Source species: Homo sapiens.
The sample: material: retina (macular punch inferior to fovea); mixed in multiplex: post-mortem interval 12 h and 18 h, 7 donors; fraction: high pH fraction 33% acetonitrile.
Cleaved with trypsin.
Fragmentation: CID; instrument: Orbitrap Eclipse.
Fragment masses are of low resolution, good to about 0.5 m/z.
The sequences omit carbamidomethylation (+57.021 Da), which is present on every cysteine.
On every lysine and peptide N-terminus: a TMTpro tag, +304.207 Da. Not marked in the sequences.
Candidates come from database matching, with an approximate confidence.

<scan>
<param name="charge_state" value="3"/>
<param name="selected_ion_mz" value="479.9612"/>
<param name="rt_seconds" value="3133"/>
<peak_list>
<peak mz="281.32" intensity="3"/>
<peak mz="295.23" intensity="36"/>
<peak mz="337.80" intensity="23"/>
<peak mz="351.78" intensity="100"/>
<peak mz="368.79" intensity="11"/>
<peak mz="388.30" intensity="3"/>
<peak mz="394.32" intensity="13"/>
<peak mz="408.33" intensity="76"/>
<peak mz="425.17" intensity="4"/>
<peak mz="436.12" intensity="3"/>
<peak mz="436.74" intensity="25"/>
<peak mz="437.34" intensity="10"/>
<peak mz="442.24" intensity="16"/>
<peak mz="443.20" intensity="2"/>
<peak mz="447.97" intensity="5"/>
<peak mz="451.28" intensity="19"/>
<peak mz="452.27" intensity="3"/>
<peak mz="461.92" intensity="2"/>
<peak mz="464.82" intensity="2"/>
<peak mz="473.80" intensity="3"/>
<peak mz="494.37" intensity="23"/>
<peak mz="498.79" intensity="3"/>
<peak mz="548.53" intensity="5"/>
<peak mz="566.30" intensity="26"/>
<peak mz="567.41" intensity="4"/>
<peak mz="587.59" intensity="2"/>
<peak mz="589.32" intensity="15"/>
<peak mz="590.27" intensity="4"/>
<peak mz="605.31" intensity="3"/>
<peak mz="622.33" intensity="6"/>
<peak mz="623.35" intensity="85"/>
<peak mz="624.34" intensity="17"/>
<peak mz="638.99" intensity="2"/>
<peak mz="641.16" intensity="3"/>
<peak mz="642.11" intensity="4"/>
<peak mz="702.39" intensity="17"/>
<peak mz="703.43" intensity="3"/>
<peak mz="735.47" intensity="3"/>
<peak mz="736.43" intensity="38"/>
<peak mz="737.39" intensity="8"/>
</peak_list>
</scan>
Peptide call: HFLLGDK (confident, 99%)
Mods: only the fixed ones
Chemical formula: C55[13C]14H110N12[15N]4O16
Share of listed intensity explained: 85%
Protein: NADH dehydrogenase [ubiquinone] 1 alpha subcomplex subunit 10, mitochondrial (NDUFA10, O95299)
Protein positions: 42-48
Residues the ladder does not order: none
Matched peaks: b2++ 295.23, b3++ 351.78, y4++ 368.79, b4++ 408.33, y5++ 425.17, b5++ 436.74, b1 442.24, b1 isotope 443.20, y1 451.28, y1 isotope 452.27, b6++ 494.37, y6++ 498.79, y2 566.30, y2 isotope 567.41, b2 589.32, b2 isotope 590.27, y3-H2O 605.31, y3 623.35, y3 isotope 624.34, b3 702.39, b3 isotope 703.43, y4 736.43, y4 isotope 737.39